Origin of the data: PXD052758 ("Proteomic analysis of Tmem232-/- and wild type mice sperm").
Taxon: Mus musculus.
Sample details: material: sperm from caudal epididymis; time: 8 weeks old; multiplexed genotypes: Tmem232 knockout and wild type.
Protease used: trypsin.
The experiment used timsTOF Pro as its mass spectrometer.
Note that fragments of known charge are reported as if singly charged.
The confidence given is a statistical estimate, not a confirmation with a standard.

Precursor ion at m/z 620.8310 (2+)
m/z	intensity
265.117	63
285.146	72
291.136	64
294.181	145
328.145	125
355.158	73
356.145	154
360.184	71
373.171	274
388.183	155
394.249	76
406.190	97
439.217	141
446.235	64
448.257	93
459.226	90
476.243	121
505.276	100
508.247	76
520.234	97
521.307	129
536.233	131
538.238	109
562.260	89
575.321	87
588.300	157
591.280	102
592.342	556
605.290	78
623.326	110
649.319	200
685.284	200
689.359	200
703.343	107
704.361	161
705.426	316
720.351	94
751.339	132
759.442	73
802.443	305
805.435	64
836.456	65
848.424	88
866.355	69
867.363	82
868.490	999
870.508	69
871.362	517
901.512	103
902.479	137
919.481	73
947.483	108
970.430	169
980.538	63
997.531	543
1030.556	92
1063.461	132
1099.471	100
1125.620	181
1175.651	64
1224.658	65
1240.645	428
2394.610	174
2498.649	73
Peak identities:
294.18	y2
521.31	y4
592.34	y5
705.43	y6
868.49	y7
997.53	y8
1125.62	y9
373.17	b3
536.23	b4
649.32	b5
720.35	b6
947.48	b8
575.32	y5-17
355.16	b3-18
356.15	b3-17
919.48	a8
1240.65	precursor
446.24	internal AQVF
Best hit: DKEYLAQVFK
ID confidence: confident
Runners-up: n/a
Modified residues: none
Molecular formula: C58H89N13O17
Mass error: -2.0 ppm
Bonds covered: 7 of 9
Stretches of unproven order: Q7-V8, F9-K10